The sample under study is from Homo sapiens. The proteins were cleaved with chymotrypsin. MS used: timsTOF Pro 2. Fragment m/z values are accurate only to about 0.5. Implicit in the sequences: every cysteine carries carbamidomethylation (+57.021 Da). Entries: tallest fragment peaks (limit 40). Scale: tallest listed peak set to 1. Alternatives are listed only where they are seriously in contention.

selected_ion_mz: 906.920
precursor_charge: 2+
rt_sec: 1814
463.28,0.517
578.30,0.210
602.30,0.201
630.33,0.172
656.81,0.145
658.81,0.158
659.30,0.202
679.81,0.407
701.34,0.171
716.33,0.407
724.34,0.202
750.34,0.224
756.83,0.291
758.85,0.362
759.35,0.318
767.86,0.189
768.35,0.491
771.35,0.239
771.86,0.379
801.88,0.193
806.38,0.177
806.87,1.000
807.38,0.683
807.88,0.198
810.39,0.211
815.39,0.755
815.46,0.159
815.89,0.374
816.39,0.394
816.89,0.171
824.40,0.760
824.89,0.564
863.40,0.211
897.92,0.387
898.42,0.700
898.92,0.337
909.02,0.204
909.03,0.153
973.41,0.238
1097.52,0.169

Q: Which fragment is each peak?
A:
463.28,y4
578.30,y5
602.30,b7
716.33,b8
724.34,b15^2+
750.34,y7
767.86,b16^2+
771.35,y15^2+
806.87,y16^2+
824.40,b17^2+
863.40,y8
897.92,p-H2O^2+
1097.52,y10

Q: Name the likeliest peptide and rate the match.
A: SIAGGTDNPHIGDDPSIF, probability 99%

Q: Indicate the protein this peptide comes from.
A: Disks large homolog 4 (DLG4, P78352), residues 78 to 95.

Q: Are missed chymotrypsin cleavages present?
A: Missed cleavages: none.

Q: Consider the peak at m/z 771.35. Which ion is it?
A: At m/z 771.35: y15^2+, corresponding to the last 15 residues (GGTDNPHIGDDPSIF), charge 2+.

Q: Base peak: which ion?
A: The peak at m/z 806.87 comes from y16^2+, that is, the last 16 residues (AGGTDNPHIGDDPSIF), charge 2+.